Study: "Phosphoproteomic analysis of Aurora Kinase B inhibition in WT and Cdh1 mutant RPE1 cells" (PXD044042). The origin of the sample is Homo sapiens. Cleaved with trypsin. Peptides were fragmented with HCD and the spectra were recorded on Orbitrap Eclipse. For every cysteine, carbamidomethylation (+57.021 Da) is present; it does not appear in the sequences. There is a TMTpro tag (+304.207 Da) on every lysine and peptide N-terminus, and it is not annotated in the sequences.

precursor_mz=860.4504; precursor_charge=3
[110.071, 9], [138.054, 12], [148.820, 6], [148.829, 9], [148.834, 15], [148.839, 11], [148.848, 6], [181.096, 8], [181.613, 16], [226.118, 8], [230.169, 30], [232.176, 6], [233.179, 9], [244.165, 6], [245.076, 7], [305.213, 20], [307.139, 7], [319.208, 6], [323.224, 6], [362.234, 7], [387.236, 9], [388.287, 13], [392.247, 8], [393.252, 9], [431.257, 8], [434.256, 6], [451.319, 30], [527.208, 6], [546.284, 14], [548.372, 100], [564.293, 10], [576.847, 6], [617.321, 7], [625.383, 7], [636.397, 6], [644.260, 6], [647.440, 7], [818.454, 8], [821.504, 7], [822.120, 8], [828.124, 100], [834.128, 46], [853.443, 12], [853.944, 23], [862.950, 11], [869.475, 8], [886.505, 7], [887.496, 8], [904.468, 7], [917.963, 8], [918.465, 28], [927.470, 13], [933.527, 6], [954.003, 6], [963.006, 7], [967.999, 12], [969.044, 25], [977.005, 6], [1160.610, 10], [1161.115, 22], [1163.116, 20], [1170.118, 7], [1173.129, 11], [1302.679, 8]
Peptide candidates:
1. GS(+79.97)DALRPPVPQGEDEVPK, 0.99
Modified residues: phosphorylation on S2
Elemental formula: C97[13C]14H182N25[15N]4O38P
Error: +0.2 ppm
Explained intensity: 30%
Protein: EH domain-binding protein 1-like protein 1 (EHBP1L1, Q8N3D4)
Measured neutral mass: 2578.329 Da
Order taken from the database: S2-D3, A4-V9, P10-E15
Explained peaks: 451.319 = y1; 548.372 = y2; 647.440 = y3; 1302.679 = y9; 362.234 = b1; 644.260 = b3; 431.257 = b2-98; 546.284 = b3-98; 617.321 = b4-98; 886.505 = b6-98; 853.443 = b14-98(2+); 917.963 = b15-98(2+); 527.208 = int. PQGED; 305.213 = tag ion; 853.944 = b14-98(2+) 13C